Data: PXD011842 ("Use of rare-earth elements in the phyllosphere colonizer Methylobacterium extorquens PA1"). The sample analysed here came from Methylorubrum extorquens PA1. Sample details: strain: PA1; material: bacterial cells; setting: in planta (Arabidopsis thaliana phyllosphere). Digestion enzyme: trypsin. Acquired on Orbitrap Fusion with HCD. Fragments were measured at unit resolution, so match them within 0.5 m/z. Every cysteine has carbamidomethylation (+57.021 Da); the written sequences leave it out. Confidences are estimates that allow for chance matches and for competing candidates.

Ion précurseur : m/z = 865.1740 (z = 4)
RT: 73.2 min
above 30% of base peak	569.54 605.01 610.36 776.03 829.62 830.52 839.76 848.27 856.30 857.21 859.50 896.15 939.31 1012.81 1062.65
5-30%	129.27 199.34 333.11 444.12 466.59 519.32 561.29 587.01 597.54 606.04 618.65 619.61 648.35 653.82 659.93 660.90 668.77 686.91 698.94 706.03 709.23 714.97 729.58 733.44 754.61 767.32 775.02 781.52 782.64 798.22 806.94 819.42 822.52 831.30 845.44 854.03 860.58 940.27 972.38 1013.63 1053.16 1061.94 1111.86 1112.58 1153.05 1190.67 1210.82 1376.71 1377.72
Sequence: KLANYTQM[Oxidation]GGGVVVFSLDGKGPYDDPNVGEWK
Posterior probability: 90%
Precursor error: +0.3 ppm
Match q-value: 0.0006
Stretches of unproven order: K1-Q7, M8-G11, L17-D18, G19-K20, G21-D25, P26-N27, G29-E30, W31-K32
Peak annotations:
333.11: y2 +WK
519.32: y4 +GE
618.65: y5 +V
829.62: y7 +PN
1376.71: y12
781.52: y14^2 +GK
597.54: y16^3 +LD
939.31: y17^2 +S
1012.81: y18^2 +F
1111.86: y20^2 +VV
819.42: b7
569.54: b11^2
668.77: b13^2 +VV
129.27: y1-18
1053.16: y19-18^2
830.52: y7+i